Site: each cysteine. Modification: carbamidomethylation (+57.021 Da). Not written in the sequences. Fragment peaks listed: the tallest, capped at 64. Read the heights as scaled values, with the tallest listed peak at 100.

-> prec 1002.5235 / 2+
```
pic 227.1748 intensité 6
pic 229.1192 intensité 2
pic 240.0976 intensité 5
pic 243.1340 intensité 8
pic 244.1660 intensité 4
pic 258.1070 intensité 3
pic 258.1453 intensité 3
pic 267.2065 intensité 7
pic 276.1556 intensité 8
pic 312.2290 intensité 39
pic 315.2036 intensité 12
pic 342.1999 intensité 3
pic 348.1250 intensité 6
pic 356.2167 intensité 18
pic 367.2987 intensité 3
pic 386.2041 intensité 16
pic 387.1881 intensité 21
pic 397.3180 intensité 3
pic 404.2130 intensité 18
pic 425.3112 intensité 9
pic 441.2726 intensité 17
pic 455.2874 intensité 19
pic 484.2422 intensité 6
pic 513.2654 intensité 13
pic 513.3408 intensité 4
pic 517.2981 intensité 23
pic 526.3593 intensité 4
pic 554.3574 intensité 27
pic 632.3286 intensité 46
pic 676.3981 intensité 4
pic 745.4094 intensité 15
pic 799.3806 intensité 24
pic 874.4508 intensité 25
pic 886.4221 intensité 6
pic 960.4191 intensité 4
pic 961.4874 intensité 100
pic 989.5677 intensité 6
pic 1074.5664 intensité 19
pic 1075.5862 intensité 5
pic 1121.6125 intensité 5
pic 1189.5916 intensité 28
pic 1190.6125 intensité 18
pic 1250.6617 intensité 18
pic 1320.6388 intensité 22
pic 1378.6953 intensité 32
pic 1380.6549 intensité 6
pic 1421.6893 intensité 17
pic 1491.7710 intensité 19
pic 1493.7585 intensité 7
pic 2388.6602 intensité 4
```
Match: ALEQALEEMAEIYVVAPK
Confidence: strong
Chemical formula: C90H146N20O29S; Calculated monoisotopic mass: 2003.0285 Da; Protein: 5'-nucleotidase SurE (surE, O25584); Residues: 19-36; Protein's organism: Helicobacter pylori; Precursor neutral mass: 2003.032 Da; Order not shown by the fragments: A1-A5, E7-M9, A10-I12, P17-K18
Explained peaks:
- 244.17: y2
- 315.20: y3
- 513.27: b5
- 513.34: y5
- 676.40: y6
- 989.57: y9
- 1378.70: y12
- 1491.77: y13

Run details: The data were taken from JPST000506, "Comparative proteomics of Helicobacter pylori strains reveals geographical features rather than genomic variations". Conditions of this sample: organism: Helicobacter pylori. Proteolytic enzyme: trypsin.